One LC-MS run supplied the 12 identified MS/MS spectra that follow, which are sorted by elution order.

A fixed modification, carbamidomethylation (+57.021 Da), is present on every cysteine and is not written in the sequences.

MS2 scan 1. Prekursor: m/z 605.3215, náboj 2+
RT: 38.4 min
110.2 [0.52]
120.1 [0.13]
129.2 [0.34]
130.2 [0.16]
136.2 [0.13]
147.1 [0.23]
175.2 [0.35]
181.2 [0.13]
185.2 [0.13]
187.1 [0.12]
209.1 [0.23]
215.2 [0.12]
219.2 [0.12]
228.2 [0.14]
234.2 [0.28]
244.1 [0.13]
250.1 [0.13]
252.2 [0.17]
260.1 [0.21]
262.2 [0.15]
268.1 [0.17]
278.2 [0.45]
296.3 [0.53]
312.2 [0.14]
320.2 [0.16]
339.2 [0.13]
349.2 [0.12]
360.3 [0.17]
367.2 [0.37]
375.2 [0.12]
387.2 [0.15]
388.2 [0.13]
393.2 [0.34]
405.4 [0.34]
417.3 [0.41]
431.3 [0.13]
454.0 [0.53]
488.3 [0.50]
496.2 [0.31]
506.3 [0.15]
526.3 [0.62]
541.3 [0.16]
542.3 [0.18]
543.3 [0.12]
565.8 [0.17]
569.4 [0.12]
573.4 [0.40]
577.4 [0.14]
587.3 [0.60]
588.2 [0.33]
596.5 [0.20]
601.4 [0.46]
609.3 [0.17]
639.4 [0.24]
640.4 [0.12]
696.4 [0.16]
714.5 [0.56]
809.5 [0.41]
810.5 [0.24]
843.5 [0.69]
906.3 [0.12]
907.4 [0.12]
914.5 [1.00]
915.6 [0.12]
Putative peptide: GTHAELLAGQGR
How sure: confident, 99%
Modified residues: none | Precursor error: +1.9 ppm | Order not fixed by the main ion series: G1-T2, Q10-G11
Assignments:
110.2	imm. H
175.2	y1+
215.2	y2-NH3+
268.1	a3+
278.2	b3-H2O+
296.3	b3+
339.2	a4+
349.2	b4-H2O+
360.3	y3+
367.2	b4+
417.3	y4+
488.3	y5+
496.2	b5+
526.3	y10++
596.5	precursor-H2O++
601.4	y6+
609.3	b6+
714.5	y7+
843.5	y8+
914.5	y9+
915.6	y9+ M+1

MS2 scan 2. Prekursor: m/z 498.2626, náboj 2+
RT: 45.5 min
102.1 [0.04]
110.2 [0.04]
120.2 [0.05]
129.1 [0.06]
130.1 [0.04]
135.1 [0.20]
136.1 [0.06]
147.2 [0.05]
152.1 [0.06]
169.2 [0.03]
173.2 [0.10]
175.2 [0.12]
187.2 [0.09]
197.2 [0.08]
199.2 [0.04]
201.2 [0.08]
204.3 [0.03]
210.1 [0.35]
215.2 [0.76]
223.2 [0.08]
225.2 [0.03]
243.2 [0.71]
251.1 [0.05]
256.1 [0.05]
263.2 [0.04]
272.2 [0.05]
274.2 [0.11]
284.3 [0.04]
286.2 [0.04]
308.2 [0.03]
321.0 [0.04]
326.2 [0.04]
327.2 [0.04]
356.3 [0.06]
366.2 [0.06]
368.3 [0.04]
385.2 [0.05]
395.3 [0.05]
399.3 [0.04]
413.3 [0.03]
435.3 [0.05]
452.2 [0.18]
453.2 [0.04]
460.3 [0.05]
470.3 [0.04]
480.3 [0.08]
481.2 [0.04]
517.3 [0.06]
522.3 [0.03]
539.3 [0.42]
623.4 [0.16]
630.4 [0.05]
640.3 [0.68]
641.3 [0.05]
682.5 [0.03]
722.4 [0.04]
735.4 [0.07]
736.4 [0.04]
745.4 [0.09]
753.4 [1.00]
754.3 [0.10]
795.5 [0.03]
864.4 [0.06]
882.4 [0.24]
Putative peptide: LELTSGGYR
How sure: confident, 99%
Modified residues: none | Precursor error: +2.3 ppm | Order not fixed by the main ion series: G7-Y8
Assignments:
175.2	y1+
215.2	a2+
225.2	b2-H2O+
243.2	b2+
356.3	b3+
395.3	y3+
435.3	y4-NH3+
452.2	y4+
453.2	y4+ M+1
522.3	y5-NH3+
539.3	y5+
623.4	y6-NH3+
630.4	a7+
640.3	y6+
641.3	y6+ M+1
735.4	y7-H2O+
753.4	y7+
754.3	y7+ M+1
864.4	y8-H2O+
882.4	y8+

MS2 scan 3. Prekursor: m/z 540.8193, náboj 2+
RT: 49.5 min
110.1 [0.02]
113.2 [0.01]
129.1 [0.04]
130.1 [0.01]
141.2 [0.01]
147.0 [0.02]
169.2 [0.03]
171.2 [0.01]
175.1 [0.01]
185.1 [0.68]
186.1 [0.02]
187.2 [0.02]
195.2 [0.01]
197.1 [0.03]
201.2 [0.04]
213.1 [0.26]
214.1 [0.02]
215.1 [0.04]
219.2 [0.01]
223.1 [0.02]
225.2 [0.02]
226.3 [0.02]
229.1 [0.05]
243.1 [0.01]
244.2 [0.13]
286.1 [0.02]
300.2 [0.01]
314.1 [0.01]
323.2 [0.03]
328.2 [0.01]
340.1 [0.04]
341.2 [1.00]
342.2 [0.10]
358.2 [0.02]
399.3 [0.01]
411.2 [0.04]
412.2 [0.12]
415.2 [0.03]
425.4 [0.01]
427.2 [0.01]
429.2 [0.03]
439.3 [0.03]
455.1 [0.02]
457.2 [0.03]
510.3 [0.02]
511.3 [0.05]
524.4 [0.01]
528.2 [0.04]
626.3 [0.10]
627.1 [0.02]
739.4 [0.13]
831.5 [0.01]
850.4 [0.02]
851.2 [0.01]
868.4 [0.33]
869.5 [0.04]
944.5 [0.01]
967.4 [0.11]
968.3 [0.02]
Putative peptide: IVEIDVAPPK
How sure: confident, 99%
Modified residues: none | Precursor error: +1.3 ppm | Order not fixed by the main ion series: none
Assignments:
129.1	y1-H2O+
147.0	y1+
185.1	a2+
213.1	b2+
226.3	y2-H2O+
244.2	y2+
323.2	y3-H2O+
341.2	y3+
342.2	b3+
412.2	y4+
511.3	y5+
626.3	y6+
627.1	y6+ M+1
739.4	y7+
868.4	y8+
869.5	y8+ M+1
967.4	y9+
968.3	y9+ M+1

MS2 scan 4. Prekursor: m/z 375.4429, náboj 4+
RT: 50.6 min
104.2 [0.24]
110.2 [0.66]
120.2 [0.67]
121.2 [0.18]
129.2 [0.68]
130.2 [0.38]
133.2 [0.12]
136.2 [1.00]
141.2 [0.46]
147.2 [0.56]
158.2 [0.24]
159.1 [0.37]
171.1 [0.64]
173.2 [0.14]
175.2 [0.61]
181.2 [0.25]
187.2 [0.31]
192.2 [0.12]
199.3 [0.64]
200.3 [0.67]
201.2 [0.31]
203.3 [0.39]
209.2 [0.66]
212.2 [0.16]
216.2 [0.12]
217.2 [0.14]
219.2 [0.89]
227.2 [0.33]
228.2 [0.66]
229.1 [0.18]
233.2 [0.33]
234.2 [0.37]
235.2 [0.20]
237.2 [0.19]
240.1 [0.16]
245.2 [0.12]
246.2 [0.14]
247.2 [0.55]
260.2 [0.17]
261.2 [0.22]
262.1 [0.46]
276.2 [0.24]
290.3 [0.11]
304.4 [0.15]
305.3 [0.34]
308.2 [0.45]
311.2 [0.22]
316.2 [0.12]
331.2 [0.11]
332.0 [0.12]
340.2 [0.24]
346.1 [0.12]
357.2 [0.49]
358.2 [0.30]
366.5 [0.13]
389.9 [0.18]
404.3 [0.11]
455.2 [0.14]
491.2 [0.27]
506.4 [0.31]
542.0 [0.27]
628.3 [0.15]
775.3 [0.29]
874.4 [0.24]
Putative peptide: ADMVAHVFHSVASK
How sure: confident, 99%
Modified residues: none | Precursor error: +1.8 ppm | Order not fixed by the main ion series: A1-D2, M3-V4
Assignments:
104.2	imm. M
110.2	imm. H
120.2	imm. F
129.2	y1-H2O+
147.2	y1+
159.1	a2+
187.2	b2+
216.2	y2-H2O+
217.2	y2-NH3+
234.2	y2+
246.2	y5++
290.3	a3+
305.3	y3+
404.3	y4+
491.2	y5+
506.4	y9++
542.0	y10++
628.3	y6+
775.3	y7+
874.4	y8+

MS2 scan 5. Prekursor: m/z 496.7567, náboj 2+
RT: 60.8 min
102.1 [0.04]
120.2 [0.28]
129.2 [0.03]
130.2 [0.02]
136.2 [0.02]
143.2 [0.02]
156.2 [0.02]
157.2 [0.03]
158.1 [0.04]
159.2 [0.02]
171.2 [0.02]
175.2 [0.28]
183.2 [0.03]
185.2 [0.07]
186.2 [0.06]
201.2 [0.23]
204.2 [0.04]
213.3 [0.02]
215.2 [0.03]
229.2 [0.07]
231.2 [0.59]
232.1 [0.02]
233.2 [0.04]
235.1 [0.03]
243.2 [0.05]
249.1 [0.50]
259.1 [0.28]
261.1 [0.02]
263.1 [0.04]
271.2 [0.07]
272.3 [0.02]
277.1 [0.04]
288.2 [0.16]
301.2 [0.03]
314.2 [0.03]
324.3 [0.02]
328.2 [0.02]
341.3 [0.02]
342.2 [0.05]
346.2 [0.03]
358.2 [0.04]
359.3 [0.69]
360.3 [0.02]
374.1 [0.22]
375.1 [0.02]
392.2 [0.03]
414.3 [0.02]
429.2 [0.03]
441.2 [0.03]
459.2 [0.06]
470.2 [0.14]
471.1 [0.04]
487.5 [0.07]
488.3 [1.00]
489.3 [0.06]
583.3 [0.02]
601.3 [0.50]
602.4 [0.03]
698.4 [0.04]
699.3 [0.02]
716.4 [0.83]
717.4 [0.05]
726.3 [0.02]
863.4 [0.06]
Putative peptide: EFDLEALR
How sure: confident, 99%
Modified residues: none | Precursor error: +1.4 ppm | Order not fixed by the main ion series: none
Assignments:
102.1	a1+
120.2	imm. F
157.2	y1-H2O+
158.1	y1-NH3+
175.2	y1+
249.1	a2+
259.1	b2-H2O+
271.2	y2-NH3+
277.1	b2+
288.2	y2+
301.2	y5++
341.3	y3-H2O+
342.2	y3-NH3+
359.3	y3+
360.3	y3+ M+1
374.1	b3-H2O+
375.1	b3-H2O+ M+1
392.2	b3+
470.2	y4-H2O+
471.1	y4-H2O+ M+1
488.3	y4+
489.3	y4+ M+1
583.3	y5-H2O+
601.3	y5+
602.4	y5+ M+1
698.4	y6-H2O+
716.4	y6+
717.4	y6+ M+1
863.4	y7+

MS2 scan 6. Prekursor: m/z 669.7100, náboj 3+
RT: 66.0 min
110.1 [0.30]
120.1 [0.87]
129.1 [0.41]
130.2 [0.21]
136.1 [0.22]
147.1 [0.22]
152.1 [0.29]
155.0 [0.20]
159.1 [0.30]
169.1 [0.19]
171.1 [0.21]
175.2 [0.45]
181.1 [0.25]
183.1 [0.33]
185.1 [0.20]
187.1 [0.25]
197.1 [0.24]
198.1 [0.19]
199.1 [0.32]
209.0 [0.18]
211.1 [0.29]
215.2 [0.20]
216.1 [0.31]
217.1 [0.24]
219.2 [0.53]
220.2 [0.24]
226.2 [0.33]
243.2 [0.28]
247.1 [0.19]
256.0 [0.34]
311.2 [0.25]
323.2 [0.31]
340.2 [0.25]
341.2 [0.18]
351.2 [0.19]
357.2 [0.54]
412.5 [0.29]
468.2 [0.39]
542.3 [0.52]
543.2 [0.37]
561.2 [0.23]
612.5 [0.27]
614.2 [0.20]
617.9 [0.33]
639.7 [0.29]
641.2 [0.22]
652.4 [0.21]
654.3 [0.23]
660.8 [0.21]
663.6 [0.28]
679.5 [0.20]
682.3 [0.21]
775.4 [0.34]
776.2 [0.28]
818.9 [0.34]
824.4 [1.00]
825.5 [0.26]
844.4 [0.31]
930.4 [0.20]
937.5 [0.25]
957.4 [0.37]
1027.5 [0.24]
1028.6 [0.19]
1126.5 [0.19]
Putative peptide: NEQDKTQLIIPLEQPLK
How sure: confident, 99%
Modified residues: none | Precursor error: +1.7 ppm | Order not fixed by the main ion series: N1-Q3, D4-Q7, E13-Q14, P15-L16
Assignments:
129.1	y1-H2O+
147.1	y1+
216.1	a2+
243.2	y4++ or y2-NH3+
340.2	y3-NH3+
357.2	y3+
614.2	y5+
641.2	b11++
818.9	y14++
824.4	y7+
825.5	y7+ M+1
844.4	b7+
937.5	y8+
957.4	b8+

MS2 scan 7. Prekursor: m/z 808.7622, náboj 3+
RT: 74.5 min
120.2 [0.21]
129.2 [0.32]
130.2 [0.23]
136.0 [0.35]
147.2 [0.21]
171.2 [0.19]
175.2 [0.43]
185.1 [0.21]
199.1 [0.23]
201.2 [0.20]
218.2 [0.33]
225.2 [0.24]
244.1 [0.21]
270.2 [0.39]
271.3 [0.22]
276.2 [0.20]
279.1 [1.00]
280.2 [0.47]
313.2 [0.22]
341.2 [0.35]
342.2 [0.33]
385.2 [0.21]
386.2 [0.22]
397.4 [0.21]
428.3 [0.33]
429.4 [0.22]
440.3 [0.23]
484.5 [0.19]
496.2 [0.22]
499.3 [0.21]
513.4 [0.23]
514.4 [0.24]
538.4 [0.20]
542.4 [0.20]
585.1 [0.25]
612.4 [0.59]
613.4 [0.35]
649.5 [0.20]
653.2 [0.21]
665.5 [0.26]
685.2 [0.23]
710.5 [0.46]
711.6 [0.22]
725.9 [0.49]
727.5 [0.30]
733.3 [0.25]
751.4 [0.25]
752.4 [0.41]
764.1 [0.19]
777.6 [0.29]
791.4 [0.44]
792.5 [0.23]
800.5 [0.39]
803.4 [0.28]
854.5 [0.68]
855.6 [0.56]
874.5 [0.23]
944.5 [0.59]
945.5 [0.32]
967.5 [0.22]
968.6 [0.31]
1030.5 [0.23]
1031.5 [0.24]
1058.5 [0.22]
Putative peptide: VRDQLLEIGSQQLAFNHQEAK
How sure: probable, 90%
Modified residues: none | Precursor error: +3.7 ppm | Order not fixed by the main ion series: V1-Q4, L5-E7, G9-L13, A14-E19
Assignments:
120.2	imm. F
147.2	y1+
201.2	y2-NH3+
218.2	y2+
484.5	b8++
499.3	b4+
612.4	y5+ or b5+
854.5	b7+
944.5	y8+
945.5	y8+ M+1

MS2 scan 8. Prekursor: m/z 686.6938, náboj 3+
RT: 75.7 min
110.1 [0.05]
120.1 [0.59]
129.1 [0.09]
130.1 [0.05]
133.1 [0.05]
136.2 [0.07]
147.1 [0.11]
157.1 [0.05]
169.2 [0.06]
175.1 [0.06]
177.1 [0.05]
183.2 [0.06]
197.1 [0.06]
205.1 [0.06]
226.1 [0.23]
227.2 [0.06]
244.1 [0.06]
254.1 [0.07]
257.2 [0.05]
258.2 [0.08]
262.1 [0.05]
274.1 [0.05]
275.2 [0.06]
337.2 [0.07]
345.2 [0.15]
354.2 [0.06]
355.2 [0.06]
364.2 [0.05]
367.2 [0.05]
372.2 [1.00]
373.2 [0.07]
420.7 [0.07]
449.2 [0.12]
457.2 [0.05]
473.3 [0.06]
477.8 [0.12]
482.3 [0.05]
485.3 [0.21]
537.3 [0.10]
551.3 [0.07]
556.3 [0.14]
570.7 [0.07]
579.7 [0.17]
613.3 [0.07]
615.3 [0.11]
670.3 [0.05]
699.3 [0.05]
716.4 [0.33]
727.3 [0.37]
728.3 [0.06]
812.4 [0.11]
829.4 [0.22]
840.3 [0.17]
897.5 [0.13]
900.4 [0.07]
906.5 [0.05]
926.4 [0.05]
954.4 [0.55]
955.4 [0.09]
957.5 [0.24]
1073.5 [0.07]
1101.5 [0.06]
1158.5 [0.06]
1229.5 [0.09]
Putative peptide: RPEVMGGLGGFGALCALPQK
How sure: confident, 99%
Modified residues: only the fixed ones | Precursor error: +2.2 ppm | Order not fixed by the main ion series: R1-P2, E3-V4
Assignments:
120.1	imm. F
129.1	a1+ or y1-H2O+
147.1	y1+
226.1	a2+
254.1	b2+
257.2	y2-H2O+
275.2	y2+
354.2	y3-H2O+
364.2	b7++
372.2	y3+
373.2	y3+ M+1
420.7	b8++
449.2	b9++
477.8	b10++
482.3	b4+
485.3	y4+
551.3	b11++
556.3	y5+
579.7	b12++
613.3	b5+
615.3	b13++
670.3	b6+
716.4	y6+
727.3	b7+
728.3	b7+ M+1
812.4	y7-NH3+ or a8+
829.4	y7+
840.3	b8+
897.5	b9+
900.4	y8+
954.4	b10+
955.4	b10+ M+1
957.5	y9+
1101.5	b11+
1158.5	b12+
1229.5	b13+

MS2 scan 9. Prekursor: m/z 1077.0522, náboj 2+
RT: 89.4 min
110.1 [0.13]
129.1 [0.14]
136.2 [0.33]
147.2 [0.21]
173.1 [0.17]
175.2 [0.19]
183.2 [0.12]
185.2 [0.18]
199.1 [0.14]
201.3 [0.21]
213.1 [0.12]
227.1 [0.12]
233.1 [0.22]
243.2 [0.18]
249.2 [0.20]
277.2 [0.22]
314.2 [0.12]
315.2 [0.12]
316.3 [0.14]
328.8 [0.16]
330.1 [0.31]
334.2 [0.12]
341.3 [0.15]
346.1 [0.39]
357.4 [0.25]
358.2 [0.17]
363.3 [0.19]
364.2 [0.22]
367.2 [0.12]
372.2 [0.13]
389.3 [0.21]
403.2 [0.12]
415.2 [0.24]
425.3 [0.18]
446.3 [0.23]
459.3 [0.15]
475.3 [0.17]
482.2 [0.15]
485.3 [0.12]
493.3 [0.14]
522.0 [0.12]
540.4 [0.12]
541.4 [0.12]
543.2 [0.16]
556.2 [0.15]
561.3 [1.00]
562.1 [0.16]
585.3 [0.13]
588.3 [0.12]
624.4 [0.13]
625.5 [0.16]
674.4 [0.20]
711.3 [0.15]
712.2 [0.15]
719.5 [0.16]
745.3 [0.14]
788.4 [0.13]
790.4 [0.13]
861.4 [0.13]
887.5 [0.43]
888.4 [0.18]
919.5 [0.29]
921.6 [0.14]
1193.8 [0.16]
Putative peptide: IYSIELDSEALSSALPTTDK
How sure: confident, 99%
Modified residues: none | Precursor error: +5.2 ppm | Order not fixed by the main ion series: I1-Y2, I4-L6, D7-S8, E9-L11, S12-A14, P16-T17, T18-D19
Assignments:
129.1	y1-H2O+
136.2	imm. Y
147.2	y1+
249.2	a2+
277.2	b2+
346.1	b3-H2O+
363.3	y3+
364.2	b3+
446.3	y4-H2O+
459.3	b4-H2O+
561.3	y5+
562.1	y5+ M+1
588.3	b5-H2O+
674.4	y6+
719.5	b6+
919.5	y9+
921.6	b8+

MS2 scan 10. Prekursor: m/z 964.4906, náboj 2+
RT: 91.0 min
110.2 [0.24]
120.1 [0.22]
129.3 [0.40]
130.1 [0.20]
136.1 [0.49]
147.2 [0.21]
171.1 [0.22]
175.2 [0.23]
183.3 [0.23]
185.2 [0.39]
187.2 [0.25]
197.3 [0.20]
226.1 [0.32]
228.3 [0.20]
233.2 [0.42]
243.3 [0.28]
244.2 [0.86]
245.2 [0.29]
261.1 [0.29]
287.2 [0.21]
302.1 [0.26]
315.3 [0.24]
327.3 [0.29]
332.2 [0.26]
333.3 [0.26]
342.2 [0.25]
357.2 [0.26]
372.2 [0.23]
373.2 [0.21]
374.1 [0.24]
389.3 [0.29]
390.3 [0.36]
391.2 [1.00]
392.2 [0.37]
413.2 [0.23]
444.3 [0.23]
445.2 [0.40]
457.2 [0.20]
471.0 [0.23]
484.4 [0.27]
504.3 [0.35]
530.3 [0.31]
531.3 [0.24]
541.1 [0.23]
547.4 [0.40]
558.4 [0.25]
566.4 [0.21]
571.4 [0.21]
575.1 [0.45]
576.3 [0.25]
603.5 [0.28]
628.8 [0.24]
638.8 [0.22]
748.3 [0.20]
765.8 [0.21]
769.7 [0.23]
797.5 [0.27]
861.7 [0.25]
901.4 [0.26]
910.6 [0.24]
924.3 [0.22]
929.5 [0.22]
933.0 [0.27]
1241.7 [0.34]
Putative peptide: NEM[+15.9949]LAITQTLSYTEAVK
How sure: confident, 99%
Modified residues: oxidation on M3 | Precursor error: +3.0 ppm | Order not fixed by the main ion series: N1-E2, I6-T9, S11-Y12, T13-V16
Assignments:
136.1	imm. Y
147.2	y1+
226.1	b2-H2O+
228.3	y2-H2O+
244.2	b2+
374.1	b3-NH3+
391.2	b3+
392.2	b3+ M+1
504.3	b4+
547.4	y5+
558.4	b5-NH3+
575.1	b5+
769.7	y14++
797.5	y7+
910.6	y8+

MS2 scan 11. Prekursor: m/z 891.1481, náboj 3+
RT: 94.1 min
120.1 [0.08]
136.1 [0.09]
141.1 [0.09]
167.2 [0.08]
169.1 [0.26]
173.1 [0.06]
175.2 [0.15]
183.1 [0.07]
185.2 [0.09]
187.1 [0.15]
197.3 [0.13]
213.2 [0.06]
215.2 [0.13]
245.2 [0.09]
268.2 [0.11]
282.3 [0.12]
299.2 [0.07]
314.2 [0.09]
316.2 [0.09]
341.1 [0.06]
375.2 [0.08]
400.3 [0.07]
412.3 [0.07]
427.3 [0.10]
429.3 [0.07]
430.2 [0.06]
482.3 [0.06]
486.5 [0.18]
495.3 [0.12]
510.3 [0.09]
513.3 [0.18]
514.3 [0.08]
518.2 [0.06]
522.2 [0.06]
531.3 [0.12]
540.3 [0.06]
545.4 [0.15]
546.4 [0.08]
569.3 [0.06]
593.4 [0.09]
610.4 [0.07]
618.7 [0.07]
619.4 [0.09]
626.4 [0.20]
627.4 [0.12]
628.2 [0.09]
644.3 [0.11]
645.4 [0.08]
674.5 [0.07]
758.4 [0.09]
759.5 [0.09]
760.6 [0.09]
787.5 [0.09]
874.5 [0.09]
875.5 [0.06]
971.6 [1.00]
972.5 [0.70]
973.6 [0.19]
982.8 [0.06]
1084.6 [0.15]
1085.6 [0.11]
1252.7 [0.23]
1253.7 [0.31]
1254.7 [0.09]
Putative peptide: ITASGTLPDTLTTM[+15.9949]PALPSLEGLTVR
How sure: confident, 99%
Modified residues: oxidation on M14 | Precursor error: +2.8 ppm | Order not fixed by the main ion series: I1-T2, A3-T6, P8-M14, P15-A16, G22-L23, T24-V25
Assignments:
175.2	y1+
187.1	a2+
215.2	b2+
268.2	b3-H2O+
375.2	y3+
412.3	b5-H2O+
486.5	y9++
513.3	b6-H2O+
514.3	b6-H2O+ M+1
531.3	b6+
545.4	y5+
626.4	b7-H2O+
644.3	b7+
674.5	y6+
787.5	y7+
874.5	y8+
875.5	y8+ M+1
971.6	y9+
972.5	y9+ M+1
1084.6	y10+
1085.6	y10+ M+1
1252.7	y12+

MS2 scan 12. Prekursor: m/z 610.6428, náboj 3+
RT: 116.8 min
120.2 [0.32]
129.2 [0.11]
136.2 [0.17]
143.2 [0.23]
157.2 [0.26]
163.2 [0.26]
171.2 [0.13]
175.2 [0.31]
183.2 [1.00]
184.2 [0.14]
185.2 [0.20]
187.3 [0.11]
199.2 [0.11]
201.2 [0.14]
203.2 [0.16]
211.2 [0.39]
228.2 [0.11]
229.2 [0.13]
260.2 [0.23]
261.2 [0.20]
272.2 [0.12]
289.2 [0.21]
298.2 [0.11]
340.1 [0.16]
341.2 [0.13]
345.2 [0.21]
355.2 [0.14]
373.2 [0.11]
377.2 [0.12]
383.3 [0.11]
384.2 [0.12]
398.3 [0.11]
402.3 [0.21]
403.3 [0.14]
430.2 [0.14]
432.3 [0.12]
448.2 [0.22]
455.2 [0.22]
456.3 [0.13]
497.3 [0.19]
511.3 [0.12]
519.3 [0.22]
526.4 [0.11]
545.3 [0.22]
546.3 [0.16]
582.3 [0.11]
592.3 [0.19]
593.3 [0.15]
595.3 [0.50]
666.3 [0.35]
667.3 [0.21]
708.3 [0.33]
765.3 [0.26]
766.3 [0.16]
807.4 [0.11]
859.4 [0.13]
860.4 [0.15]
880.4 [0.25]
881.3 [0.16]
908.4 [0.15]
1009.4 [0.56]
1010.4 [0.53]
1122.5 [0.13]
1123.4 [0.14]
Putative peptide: AMGIPSSMFTVIFAMAR
How sure: confident, 99%
Modified residues: none | Precursor error: +1.5 ppm | Order not fixed by the main ion series: A1-M2, P5-F9, M15-A16
Assignments:
120.2	imm. F
175.2	y1+
203.2	b2+
228.2	y2-H2O+
229.2	y2-NH3+
260.2	b3+
298.2	y5++
345.2	a4+
373.2	b4+
377.2	y3+
430.2	y4-H2O+
448.2	y4+
455.2	y8++
595.3	y5+
708.3	y6+
807.4	y7+
1122.5	b11+

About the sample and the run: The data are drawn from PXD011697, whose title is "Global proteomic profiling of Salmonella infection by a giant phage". Material from Salmonella phage SPN3US was analysed. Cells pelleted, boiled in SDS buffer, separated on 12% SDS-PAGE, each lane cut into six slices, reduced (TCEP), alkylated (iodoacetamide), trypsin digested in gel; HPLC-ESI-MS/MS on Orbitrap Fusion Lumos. Conditions of this sample: material: cells; medium: M9CA medium with glucose. Enzyme: trypsin. Mass spectrometer used: Orbitrap Fusion Lumos. Low-resolution MS/MS; allow 0.5 m/z on fragment masses.